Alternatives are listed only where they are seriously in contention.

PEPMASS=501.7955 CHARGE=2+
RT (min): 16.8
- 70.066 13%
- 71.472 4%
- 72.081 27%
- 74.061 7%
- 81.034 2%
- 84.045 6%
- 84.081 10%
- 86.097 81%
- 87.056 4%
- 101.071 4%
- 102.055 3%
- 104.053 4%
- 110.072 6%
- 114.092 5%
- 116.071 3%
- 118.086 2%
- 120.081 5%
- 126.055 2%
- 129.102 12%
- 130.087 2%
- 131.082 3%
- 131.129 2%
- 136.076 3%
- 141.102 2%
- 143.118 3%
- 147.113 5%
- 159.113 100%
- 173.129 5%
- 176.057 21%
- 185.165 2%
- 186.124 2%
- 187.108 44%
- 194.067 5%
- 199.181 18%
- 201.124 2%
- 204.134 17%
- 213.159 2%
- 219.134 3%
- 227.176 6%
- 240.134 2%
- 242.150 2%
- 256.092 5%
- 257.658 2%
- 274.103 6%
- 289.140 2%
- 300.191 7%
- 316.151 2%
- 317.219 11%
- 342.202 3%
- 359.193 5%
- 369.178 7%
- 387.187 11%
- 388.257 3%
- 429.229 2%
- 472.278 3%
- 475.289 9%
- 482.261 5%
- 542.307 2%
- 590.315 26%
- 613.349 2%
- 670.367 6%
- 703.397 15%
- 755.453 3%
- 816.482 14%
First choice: SVLIDSAIGK
Confidence in the match: near certain, 99%
PTMs: none
Molecular formula: C44H79N11O15
Calculated monoisotopic mass: 1001.5757 Da
Mass error: +0.7 ppm
Share of listed intensity explained: 74%
Bonds covered: 8 of 9
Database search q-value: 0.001
Source protein: Dolichyl pyrophosphate Glc1Man9GlcNAc2 alpha-1,3-glucosyltransferase (ALG8, Q9BVK2)
Residues: 513-522
Taxon: Homo sapiens
Precursor neutral mass: 1001.576 Da
Matched peaks:
imm. V: 72.08
imm. K-NH3: 84.08
imm. L/I: 86.10
y1-H2O: 129.10
y1-NH3: 130.09
y1: 147.11
a2: 159.11
internal-VL-CO: 185.17
y2-H2O: 186.12
b2: 187.11
internal-LI-CO: 199.18
y2: 204.13
internal-VL: 213.16
internal-LI: 227.18
internal-AIG: 242.15
internal-DSA-H2O: 256.09
internal-DSA: 274.10
b3: 300.19
internal-IDS: 316.15
y3: 317.22
internal-LID: 342.20
internal-IDSA: 387.19
y4: 388.26
y5: 475.29
y6: 590.32
y7: 703.40
y8: 816.48

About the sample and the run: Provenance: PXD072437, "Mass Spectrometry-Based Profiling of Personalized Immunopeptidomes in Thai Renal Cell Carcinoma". The sample was obtained from Homo sapiens. The sample: material: kidney tumour tissue; clinical group: renal cell carcinoma; extract: HLA class I immunopeptides (W6/32 immunoprecipitation); fraction: 2. Digestion enzyme: none used. Instrument of acquisition: Q Exactive HF.